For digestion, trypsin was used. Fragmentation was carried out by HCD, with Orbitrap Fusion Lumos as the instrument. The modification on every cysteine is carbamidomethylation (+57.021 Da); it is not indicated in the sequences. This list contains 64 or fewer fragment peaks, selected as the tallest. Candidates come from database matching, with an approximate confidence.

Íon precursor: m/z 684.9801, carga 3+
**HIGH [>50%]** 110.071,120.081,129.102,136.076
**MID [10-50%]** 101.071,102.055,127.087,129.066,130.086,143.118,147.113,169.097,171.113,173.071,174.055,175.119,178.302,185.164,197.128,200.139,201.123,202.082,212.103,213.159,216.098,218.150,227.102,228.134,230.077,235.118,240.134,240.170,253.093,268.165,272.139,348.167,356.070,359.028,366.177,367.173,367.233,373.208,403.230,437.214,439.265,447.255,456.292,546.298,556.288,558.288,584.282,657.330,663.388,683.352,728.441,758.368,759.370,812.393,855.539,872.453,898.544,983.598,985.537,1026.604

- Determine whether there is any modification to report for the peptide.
  Yes, the following: oxidation on M12.

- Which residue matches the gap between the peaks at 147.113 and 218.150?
  The two peaks differ by 71.037; this matches alanine (A), residue mass 71.037.

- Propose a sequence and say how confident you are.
  HDIAFVEFENEM(+15.99)QSAAAK 0.99

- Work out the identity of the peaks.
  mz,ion
147.113,y1 +K
218.150,y2 +A
447.255,y5 +SAA
253.093,b2 +HD
366.177,b3 +I
437.214,b4 +A
584.282,b5 +F
683.352,b6 +V
812.393,b7 +E
129.102,y1-H2O
130.086,y1-NH3
200.139,y2-H2O
201.123,y2-NH3
558.288,y6-NH3
348.167,b3-H2O
556.288,a5
101.071,imm(Q)
102.055,imm(E)
110.071,imm(H)
120.081,imm(F)

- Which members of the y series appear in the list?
  y1, y2 and y5.

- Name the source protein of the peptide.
  RRM domain-containing protein (O3P69_000391, A0AAW0USV2), residues 204 to 221.

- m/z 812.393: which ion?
  Ion b7 is the peak at m/z 812.393: the first 7 residues (HDIAFVE), charge 1+.

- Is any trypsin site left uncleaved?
  It has none.